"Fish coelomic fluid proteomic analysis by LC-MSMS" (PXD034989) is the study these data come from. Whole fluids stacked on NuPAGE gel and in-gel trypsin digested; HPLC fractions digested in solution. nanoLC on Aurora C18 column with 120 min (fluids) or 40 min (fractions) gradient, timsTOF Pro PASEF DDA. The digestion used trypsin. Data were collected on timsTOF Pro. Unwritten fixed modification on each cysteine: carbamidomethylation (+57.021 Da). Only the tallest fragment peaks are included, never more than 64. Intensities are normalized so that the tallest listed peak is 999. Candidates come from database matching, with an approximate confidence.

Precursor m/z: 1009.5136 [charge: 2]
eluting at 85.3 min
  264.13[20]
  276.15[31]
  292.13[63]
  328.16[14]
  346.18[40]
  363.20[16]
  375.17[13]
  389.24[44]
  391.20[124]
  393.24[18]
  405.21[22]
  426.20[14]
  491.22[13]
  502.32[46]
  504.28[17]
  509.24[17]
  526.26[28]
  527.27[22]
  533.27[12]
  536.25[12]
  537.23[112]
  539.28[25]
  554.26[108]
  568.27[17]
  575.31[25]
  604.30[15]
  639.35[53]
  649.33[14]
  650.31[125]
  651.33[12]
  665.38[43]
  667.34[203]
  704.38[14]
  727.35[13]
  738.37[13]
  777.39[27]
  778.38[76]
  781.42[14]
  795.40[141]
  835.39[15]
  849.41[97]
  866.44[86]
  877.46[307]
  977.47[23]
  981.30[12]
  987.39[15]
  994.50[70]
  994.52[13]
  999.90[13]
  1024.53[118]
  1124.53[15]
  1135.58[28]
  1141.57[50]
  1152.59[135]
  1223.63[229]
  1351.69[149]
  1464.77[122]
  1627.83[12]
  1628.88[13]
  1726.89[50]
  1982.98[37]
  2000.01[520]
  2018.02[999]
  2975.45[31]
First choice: QYVYLQAQFPDYLLEK (0.99)
Mods: none
Chemical formula: C97H140N20O27
Monoisotopic mass: 2017.0197 Da
Precursor mass error: -3.5 ppm
Intensity explained: 79%
Backbone bonds with an ion: 12 of 15
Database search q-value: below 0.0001
Neutral mass: 2017.013 Da
Order not fixed by the main ion series: Q1-Y2, P10-D11, E15-K16
Fragment assignments: 276.15 (y2), 292.13 (b2), 328.16 (int QAQ), 363.20 (a3), 389.24 (y3), 391.20 (b3), 426.20 (int YVY), 502.32 (y4), 504.28 (int VYLQ), 536.25 (b4-18), 537.23 (b4-17), 539.28 (int YVYL), 554.26 (b4), 639.35 (a5), 649.33 (b5-18), 650.31 (b5-17), 665.38 (y5), 667.34 (b5), 777.39 (b6-18), 778.38 (b6-17), 795.40 (b6), 849.41 (b7-17), 866.44 (b7), 877.46 (y7), 977.47 (b8-17), 994.50 (b8), 1024.53 (y8), 1124.53 (b9-17), 1141.57 (b9), 1152.59 (y9), 1223.63 (y10), 1351.69 (y11), 1464.77 (y12), 1627.83 (y13), 1726.89 (y14), 2018.02 (precursor)